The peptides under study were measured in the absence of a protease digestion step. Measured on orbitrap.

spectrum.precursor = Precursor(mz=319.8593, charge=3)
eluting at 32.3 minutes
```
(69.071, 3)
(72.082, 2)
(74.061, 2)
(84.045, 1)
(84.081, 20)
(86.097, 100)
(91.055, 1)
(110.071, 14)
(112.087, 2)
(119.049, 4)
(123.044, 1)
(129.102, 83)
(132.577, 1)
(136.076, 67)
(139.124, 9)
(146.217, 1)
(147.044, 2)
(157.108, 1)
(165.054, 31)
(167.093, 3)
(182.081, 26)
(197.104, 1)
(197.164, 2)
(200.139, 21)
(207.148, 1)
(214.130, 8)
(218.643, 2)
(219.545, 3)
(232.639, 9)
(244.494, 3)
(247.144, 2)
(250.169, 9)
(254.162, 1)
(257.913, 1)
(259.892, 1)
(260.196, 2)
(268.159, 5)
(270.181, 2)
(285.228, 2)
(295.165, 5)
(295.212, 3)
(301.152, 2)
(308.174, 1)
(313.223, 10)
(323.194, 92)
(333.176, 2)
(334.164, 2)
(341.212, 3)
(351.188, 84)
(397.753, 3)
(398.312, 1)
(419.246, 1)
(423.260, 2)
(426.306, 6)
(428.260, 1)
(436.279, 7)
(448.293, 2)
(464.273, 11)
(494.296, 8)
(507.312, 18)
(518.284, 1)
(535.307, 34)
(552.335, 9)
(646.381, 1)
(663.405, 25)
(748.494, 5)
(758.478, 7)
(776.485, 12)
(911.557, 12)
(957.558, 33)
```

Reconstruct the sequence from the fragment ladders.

The precursor at m/z 319.8593, charge 3+, has a neutral mass of 956.556 Da.

In the y series, reading runs from the C-terminus and begins at water plus a proton (19.018):
y1 182.081: +163.063 = Y
y2 295.165: +113.084 = L/I
y3 423.260: +128.095 = K
y4 494.296: +71.036 = A
From the end of the y ladder to the whole peptide (MH+): 463.27 = an open gap

b series, read from the N-terminus, beginning at a proton (1.007):
b2 214.130: +213.123 = maybe G + R, or N + V; order not shown
b3 351.188: +137.058 = H
b4 464.273: +113.085 = L/I
b5 535.307: +71.034 = A
b6 663.405: +128.098 = K
b7 776.485: +113.080 = L/I
Difference between MH+ less water and the last b ion: 163.07 = Y

That gives [213.123 Da]HLAKLY; these steps do not settle the rest. L = Leu or Ile.

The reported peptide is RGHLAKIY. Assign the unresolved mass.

213.123: RG, 213.123 by calculation
Its calculated mass is 956.556 Da, and the precursor gives 956.556.

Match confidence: very strong, 99%
Matched peaks:
84.08,K-NH3 immonium
86.10,L/I immonium
110.07,H immonium
112.09,R-NH3 immonium
136.08,Y immonium
167.09,b3-H2O²⁺
182.08,y1
197.10,b2-NH3
200.14,internal AK
214.13,b2
232.64,b4²⁺
268.16,b5²⁺
295.17,y2
308.17,internal GHL
313.22,internal LAK
323.19,a3
333.18,b3-H2O
334.16,b3-NH3
351.19,b3
423.26,y3
426.31,internal LAKI
436.28,a4
464.27,b4
494.30,y4
507.31,a5
518.28,b5-NH3
535.31,b5
646.38,b6-NH3
663.41,b6
748.49,a7
758.48,b7-H2O
776.49,b7
957.56,prec